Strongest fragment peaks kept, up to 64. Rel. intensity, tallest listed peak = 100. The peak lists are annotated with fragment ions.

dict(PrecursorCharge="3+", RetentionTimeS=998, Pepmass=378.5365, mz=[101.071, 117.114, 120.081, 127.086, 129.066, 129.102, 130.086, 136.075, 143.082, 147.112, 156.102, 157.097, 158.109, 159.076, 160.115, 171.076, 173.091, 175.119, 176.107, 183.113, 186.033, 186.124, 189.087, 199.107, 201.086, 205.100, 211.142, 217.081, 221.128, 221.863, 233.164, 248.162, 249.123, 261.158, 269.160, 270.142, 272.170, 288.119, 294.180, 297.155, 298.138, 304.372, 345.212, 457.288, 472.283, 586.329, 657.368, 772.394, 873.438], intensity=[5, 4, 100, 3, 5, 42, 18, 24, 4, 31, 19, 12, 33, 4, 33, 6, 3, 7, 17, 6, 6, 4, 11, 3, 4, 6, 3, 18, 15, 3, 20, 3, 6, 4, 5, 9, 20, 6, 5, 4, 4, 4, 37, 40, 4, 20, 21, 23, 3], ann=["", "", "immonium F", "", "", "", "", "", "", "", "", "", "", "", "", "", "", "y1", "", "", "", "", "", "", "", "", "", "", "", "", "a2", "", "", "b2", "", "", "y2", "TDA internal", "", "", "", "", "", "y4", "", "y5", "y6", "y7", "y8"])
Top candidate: IFTDAEGKPR
Certainty: firm
Competing matches: nothing close
Mods: none | Calculated mass: 1132.5877 Da | Precursor mass error: -0.0 ppm | Residues whose order the peaks leave open: I1-F2, G7-K8

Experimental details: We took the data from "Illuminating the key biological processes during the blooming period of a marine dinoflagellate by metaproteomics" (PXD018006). In terms of species, the sample is from Prorocentrum donghaiense. Sample conditions: material: cells (field phytoplankton); setting: coastal sea, dinoflagellate bloom area; extract: tryptic peptides, high-pH reversed-phase fraction. Protease: trypsin. The measurements used Q Exactive HF as the mass spectrometer and HCD for fragmentation.